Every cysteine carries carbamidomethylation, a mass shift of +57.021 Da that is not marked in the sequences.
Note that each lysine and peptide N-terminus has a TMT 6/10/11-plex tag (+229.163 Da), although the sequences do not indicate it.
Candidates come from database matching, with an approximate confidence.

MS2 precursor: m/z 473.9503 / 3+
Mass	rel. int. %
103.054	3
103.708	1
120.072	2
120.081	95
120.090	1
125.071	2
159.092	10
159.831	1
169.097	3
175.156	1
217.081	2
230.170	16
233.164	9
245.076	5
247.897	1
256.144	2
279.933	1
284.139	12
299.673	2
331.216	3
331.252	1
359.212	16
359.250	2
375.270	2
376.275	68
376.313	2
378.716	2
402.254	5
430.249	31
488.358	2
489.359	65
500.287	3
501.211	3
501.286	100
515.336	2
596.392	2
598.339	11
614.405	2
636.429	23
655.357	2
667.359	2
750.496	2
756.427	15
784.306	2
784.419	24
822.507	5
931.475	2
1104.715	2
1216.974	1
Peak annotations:
| m/z | ion |
|---|---|
| 120.08 | imm(F) |
| 159.09 | imm(W) |
| 169.10 | internal AP |
| 230.17 | cleaved tag |
| 256.14 | internal PW-CO |
| 284.14 | internal PW |
| 331.22 | a(1) |
| 359.21 | b(1) |
| 359.25 | y(1)-NH3 |
| 376.28 | y(1) |
| 402.25 | a(2) |
| 430.25 | b(2) |
| 489.36 | y(2) |
| 501.29 | b(3) |
| 598.34 | b(4) |
| 636.43 | y(3) |
| 756.43 | a(5) |
| 784.42 | b(5) |
| 822.51 | y(4) |
Matches:
  EAAPWFLK, high
PTMs: only the fixed ones
Molecular formula: C64[13C]8H108N12[15N]2O15
Theoretical neutral mass: 1418.8328 Da
Error: -2.6 ppm
Backbone bonds with an ion: 7 of 7
Measured neutral mass: 1418.829 Da

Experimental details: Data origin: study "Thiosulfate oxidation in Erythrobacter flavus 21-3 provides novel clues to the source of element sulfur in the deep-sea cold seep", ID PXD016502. Derived from Qipengyuania flava. The sample: strain: 21-3; genome: CP032228; material: cells; genotype: wild type; medium: 2216E marine broth in artificial seawater. Protease for the digest: trypsin. Peptides were fragmented with HCD and the spectra were recorded on Q Exactive Plus.